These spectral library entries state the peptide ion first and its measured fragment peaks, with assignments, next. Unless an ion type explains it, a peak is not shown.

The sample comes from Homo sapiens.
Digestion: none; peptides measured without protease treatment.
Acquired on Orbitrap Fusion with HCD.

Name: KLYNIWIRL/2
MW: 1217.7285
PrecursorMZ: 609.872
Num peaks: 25
86.096 17 imm(L/I)
101.107 5 a1+
136.075 18 imm(Y)
159.091 9 imm(W)
214.191 4 a2+
224.176 6 b2-H2O+
225.159 5 b2-NH3+
242.186 6 b2+
271.176 7 y2-NH3+
288.203 9 y2+
387.239 6 b3-H2O+
391.197 14 int(LYN)
401.287 7 y3+
405.250 6 b3+
544.324 4 b8++
577.276 4 int(YNIW)
587.367 32 y4+
601.361 8 precursor-NH3++
632.378 4 b5+
700.451 18 y5+
797.467 5 y6-NH3+
814.494 33 y6+
960.531 4 y7-NH3+
977.557 100 y7+
1090.641 50 y8+
Estimated probability: 99%

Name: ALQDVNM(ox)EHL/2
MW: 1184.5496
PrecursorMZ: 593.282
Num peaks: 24
86.096 74 imm(L/I)
101.071 42 imm(Q)
110.071 47 imm(H)
157.133 100 a2+
185.128 46 b2+
251.151 13 y2-H2O+
269.161 36 y2+
296.162 11 b3-NH3+
313.187 20 b3+
398.203 16 y3+
428.213 12 b4+
492.217 31 y8-H2O++
501.221 67 y8++
527.288 22 b5+
545.239 15 y4+
584.277 18 precursor-H2O++
584.770 22 precursor-NH3++
659.283 51 y5+
694.352 11 y6-CH4SO+
758.352 26 y6+
809.380 21 y7-CH4SO+
873.379 99 y7+
984.413 38 y8-NH3+
1001.438 41 y8+
Estimated probability: 99%

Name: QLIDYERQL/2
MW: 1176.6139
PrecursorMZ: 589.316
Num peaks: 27
84.044 23 imm(E-H2O)
86.096 100 imm(L/I)
101.070 19 a1+
112.087 8 imm(R-NH3)
132.102 9 y1+
136.075 36 imm(Y)
201.123 18 int(ID-CO)
214.155 69 a2+
224.139 41 b2-H2O+
225.123 8 b2-NH3+
229.118 21 int(ID)
242.150 41 b2+
243.133 13 y2-NH3+
251.102 21 int(DY-CO)
279.097 9 int(DY)
286.151 10 int(ER)
338.207 16 b3-NH3+
355.234 12 b3+
399.235 10 y3-NH3+
416.262 29 y3+
452.250 10 b4-H2O+
453.235 11 b4-NH3+
545.305 28 y4+
564.240 11 int(DYER)
708.367 54 y5+
823.394 72 y6+
936.478 43 y7+
Estimated probability: 99%

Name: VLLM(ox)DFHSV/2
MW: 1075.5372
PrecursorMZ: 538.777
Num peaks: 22
86.097 100 imm(L/I)
110.072 36 imm(H)
118.087 7 y1+
120.082 15 imm(F)
185.167 43 a2+
199.182 10 int(LL-CO)
205.120 4 y2+
213.162 30 b2+
225.100 4 int(HS)
227.178 5 int(LL)
261.129 4 int(LM(ox))
285.138 6 int(FH)
324.170 6 y3-H2O+
342.180 14 y3+
376.158 5 y6++
432.704 15 y7++
489.249 11 y4+
604.279 8 y5+
751.316 20 y6+
800.401 8 y7-CH4SO+
864.401 39 y7+
977.488 6 y8+
Estimated probability: 99%

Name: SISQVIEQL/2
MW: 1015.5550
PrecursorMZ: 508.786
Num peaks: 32
84.044 23 imm(E-H2O)
86.096 100 imm(L/I)
101.071 10 imm(Q)
102.055 12 imm(E)
132.102 35 y1+
173.128 98 a2+
201.124 43 b2+
216.098 18 int(SQ)
240.098 10 int(EQ-H2O)
242.150 12 y2-H2O+
243.134 22 y2-NH3+
258.109 5 int(EQ)
260.161 9 y2+
270.145 5 b3-H2O+
315.167 12 int(SQV)
371.193 10 y3-H2O+
372.177 7 y3-NH3+
389.204 12 y3+
398.204 5 b4-H2O+
416.217 6 b4+
428.252 4 int(ISQV)
485.261 4 y4-NH3+
497.274 10 b5-H2O+
499.780 4 precursor-H2O++
502.288 10 y4+
515.285 19 b5+
601.358 4 y5+
610.359 8 b6-H2O+
628.369 14 b6+
757.412 6 b7+
867.459 4 b8-H2O+
885.474 13 b8+
Estimated probability: 99%